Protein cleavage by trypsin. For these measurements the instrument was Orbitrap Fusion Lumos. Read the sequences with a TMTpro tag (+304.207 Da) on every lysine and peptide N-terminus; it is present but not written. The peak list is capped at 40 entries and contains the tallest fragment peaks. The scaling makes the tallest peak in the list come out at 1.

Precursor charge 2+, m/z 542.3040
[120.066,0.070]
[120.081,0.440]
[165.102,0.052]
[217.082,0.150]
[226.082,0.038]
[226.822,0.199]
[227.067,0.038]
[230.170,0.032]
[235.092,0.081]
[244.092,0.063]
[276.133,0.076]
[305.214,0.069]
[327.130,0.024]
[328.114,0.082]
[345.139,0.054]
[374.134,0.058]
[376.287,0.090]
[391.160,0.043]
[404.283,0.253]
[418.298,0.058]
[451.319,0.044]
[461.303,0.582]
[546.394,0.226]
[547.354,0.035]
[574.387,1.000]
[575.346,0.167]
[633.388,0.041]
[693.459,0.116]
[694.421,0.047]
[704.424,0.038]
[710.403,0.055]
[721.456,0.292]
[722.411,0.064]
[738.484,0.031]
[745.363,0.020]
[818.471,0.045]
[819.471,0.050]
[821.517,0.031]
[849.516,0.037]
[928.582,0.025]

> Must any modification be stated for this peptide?
No modifications to list.

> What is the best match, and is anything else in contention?
1. VGLFQDT | 0.99

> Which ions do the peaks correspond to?
120.066 y1
120.081 Imm-F
217.082 y2-H2O
235.092 y2
244.092 int(QD)
276.133 int(FQ)
305.214 intact tag
345.139 y3-H2O
376.287 a1
391.160 int(FQD)
404.283 b1
461.303 b2
546.394 a3
574.387 b3
693.459 a4
721.456 b4
821.517 a5
849.516 b5

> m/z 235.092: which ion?
The annotation at m/z 235.092 is y2, which stands for the last 2 residues (DT), charge 1+.

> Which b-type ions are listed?
b1, b2, b3, b4 and b5.